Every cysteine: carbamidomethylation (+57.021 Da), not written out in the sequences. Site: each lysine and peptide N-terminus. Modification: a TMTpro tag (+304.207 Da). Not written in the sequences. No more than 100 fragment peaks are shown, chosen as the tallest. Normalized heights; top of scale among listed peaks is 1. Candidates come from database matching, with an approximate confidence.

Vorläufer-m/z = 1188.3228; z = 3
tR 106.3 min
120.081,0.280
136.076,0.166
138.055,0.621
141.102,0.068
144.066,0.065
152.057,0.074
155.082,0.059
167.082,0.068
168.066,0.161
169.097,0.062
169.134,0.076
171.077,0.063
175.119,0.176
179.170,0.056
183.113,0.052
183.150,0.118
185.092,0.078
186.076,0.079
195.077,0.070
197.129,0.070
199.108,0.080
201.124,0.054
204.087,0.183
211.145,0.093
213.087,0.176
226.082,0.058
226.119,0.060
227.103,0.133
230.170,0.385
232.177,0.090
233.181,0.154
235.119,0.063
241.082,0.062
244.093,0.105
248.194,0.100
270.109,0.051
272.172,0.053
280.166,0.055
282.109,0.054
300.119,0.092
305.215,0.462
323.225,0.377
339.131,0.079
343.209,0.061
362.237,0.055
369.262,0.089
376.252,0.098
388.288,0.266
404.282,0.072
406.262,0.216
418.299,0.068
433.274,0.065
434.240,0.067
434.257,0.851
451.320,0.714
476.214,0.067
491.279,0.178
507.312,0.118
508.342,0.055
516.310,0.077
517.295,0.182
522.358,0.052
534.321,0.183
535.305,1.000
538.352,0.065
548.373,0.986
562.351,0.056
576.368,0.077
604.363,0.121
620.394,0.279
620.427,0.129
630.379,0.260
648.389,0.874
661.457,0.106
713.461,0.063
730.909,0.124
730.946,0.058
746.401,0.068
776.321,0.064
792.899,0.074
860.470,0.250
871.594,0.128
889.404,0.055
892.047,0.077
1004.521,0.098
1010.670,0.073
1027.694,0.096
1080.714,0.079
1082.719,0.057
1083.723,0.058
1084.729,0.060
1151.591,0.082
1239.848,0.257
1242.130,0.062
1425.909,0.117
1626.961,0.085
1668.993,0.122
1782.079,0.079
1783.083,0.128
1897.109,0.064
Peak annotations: 451.320 [y1]; 548.373 [y2]; 661.457 [y3]; 871.594 [y5]; 1027.694 [y6]; 1239.848 [y8]; 620.427 [y8 2+]; 1425.909 [y10]; 713.461 [y10 2+]; 1668.993 [y12]; 1782.079 [y13]; 434.257 [b1]; 1010.670 [y6-NH3]; 406.262 [a1]; 369.262 [internal LVR]; 136.076 [imm. Y]; 305.215 [tag ion]; 1783.083 [y13 isotope]
Ranking:
1. EIVPESGYSASIDEINEADLVRPLLPK (good, 90%)
Theoretical neutral mass: 3561.9427 Da; Mass error: +1.1 ppm; Matched intensity: 31%; Bonds covered: 10 of 26; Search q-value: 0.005; Measured neutral mass: 3561.947 Da; Stretches of unproven order: I2-E14, N16-E17, A18-D19, L20-V21, P23-L24

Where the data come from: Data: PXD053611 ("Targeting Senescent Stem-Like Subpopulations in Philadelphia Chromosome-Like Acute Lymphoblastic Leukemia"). Organism: Mus musculus. Conditions of this sample: run type: fraction series; material: leukemia cells from xenograft; health: CRLF2-rearranged Ph-like B-cell acute lymphoblastic leukemia; treatment: ruxolitinib in vivo; extract: TiO2 phosphopeptide enrichment; mixed channels: ruxolitinib 0, 3, 7, 28, 56 days in two xenograft models; fraction: 19. The peptides result from digestion with trypsin. These are HCD spectra acquired on Q Exactive HF.